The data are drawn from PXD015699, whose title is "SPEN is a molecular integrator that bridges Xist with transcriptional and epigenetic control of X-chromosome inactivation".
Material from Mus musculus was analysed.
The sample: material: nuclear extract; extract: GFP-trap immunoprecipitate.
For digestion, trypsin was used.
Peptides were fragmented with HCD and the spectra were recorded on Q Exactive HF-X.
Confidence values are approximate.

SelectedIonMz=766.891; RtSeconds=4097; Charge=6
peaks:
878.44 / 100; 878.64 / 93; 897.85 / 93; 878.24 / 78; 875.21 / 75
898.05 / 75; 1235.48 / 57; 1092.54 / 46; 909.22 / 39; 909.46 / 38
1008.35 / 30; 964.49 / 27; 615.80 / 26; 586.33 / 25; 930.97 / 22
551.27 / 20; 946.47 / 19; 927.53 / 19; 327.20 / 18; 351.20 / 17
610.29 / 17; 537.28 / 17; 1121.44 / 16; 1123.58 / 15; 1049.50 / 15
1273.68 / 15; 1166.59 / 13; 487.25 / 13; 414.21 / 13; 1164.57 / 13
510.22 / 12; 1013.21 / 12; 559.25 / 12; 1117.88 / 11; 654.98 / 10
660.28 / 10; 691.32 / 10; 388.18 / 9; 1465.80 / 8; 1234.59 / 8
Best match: IPPRGSDGPSHESEDFPRPLVTLPGRQPQQRPWWTGWFGK
Confidence in the match: about even
Assignments:
351.20	y3+
537.28	y4+
551.27	b11++
615.80	b12++
946.47	b10-H2O+
964.49	b10+
1049.50	y8-H2O+
1164.57	y9+